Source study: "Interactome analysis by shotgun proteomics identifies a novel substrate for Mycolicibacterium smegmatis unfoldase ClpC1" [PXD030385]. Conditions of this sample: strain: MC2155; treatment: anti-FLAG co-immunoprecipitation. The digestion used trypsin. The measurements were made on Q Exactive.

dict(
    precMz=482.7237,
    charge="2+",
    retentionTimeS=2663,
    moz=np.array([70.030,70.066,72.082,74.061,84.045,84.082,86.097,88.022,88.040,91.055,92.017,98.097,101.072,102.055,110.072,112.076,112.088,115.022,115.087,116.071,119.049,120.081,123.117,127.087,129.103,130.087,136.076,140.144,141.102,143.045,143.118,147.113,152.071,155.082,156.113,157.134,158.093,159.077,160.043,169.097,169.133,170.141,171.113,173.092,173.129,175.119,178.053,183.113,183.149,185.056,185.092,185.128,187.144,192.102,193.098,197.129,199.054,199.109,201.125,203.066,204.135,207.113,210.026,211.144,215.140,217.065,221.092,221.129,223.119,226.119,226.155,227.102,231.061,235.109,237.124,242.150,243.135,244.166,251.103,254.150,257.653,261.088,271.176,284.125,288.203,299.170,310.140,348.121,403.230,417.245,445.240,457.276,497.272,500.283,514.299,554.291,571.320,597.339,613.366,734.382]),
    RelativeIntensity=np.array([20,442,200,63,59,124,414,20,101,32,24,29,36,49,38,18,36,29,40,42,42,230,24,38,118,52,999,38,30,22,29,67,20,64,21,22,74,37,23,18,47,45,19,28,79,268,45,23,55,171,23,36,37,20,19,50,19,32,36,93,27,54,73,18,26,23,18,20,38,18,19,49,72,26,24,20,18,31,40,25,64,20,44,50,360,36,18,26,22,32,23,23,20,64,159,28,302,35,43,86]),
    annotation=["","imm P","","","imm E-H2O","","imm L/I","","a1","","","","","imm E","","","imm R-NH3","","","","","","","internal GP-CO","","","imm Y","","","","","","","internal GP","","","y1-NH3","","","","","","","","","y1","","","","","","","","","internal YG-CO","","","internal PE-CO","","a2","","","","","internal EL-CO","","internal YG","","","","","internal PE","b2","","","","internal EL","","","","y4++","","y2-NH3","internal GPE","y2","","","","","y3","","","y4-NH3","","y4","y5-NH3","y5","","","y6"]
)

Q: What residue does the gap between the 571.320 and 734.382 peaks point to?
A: The interval measures 163.062 and matches tyrosine (Y), residue mass 163.063.

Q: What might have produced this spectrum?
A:
1) DDYGPELR (prob. 99%)